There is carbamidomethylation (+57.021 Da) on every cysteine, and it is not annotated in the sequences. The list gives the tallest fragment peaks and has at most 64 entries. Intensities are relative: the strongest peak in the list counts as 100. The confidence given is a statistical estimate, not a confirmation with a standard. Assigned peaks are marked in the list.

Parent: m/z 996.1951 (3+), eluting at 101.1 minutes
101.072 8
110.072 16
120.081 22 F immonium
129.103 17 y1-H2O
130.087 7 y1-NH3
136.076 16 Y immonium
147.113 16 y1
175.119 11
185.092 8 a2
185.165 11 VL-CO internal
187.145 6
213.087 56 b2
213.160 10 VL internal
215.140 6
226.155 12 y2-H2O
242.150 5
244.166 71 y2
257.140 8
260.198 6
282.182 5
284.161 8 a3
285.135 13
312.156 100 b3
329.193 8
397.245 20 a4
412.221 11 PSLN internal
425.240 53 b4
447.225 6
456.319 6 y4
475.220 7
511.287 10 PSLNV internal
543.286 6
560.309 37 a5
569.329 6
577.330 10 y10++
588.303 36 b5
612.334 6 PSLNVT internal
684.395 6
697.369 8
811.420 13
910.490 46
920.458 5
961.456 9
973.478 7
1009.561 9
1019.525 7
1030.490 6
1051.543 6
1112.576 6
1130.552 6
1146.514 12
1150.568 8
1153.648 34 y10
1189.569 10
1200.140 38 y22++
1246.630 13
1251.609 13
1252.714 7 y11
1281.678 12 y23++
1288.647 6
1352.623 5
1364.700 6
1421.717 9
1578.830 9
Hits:
1. PDVLYPSLNVTSFDSVVPEKLDDLVPK (prob. 0.90)
Mods: none
Monoisotopic mass: 2985.5587 Da
Precursor error: +1.6 ppm
Bonds covered: 9 of 26
Precursor neutral mass: 2985.563 Da
Order taken from the database: P1-D2, P6-V16, P18-D23, L24-V25

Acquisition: The sample was obtained from Homo sapiens. For these spectra the fragmentation method was HCD.